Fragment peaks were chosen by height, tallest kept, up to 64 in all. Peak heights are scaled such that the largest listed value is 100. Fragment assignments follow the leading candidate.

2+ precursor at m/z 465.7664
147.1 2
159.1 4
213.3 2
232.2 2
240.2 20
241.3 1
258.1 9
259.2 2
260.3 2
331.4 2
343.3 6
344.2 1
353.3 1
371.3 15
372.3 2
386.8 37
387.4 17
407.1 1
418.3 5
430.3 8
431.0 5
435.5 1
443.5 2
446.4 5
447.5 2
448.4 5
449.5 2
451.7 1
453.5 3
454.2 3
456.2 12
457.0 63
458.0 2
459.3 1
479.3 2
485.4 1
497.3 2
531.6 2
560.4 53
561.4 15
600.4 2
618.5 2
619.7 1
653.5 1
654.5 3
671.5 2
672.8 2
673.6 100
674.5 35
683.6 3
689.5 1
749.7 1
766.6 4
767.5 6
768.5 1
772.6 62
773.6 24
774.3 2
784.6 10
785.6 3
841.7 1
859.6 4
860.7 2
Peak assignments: y_2 = 260.3; y_3 = 331.4; y_4 = 446.4; y_5 = 560.4; y_6 = 673.6; y_7 = 772.6; y_7(2+) = 386.8; y_8 = 859.6; y_8(2+) = 430.3; b_2 = 159.1; b_3 = 258.1; b_4 = 371.3; b_6 = 600.4; b_7 = 671.5; b_8 = 784.6; b_3-H2O = 240.2; b_7-NH3 = 654.5; b_8-H2O = 766.6; b_8-NH3 = 767.5; a_4 = 343.3; p-H2O(2+) = 457.0; b_4 isotope = 372.3; y_4 isotope = 447.5; y_5 isotope = 561.4; y_6 isotope = 674.5; b_8-NH3 isotope = 768.5; y_7 isotope = 773.6; b_8 isotope = 785.6; y_8 isotope = 860.7
Match: ASVLNDALK
Estimated probability: 0.99
Also possible: none in contention
Modifications: none | Molecular formula: C40H71N11O14 | Error: +0.1 ppm | Share of listed intensity explained: 84% | Bond coverage: 8 of 8 | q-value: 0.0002 | Protein: 40S ribosomal protein S15a (SELMODRAFT_228163, D8RPG1) | Position in protein: 4-12 | Observed mass: 929.518 Da | Residues the ladder does not order: none

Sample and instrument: The material is from Selaginella moellendorffii. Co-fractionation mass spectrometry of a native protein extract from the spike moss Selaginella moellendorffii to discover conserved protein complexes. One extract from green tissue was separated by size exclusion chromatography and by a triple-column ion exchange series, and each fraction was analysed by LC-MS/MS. Conditions of this sample: run type: fraction series; material: green tissue; extract: native protein extract, size exclusion chromatography; fraction: SEC fraction 05. Proteins were subjected to digestion with trypsin. MS instrument: Orbitrap Fusion Lumos. Low-resolution MS/MS; allow 0.5 m/z on fragment masses.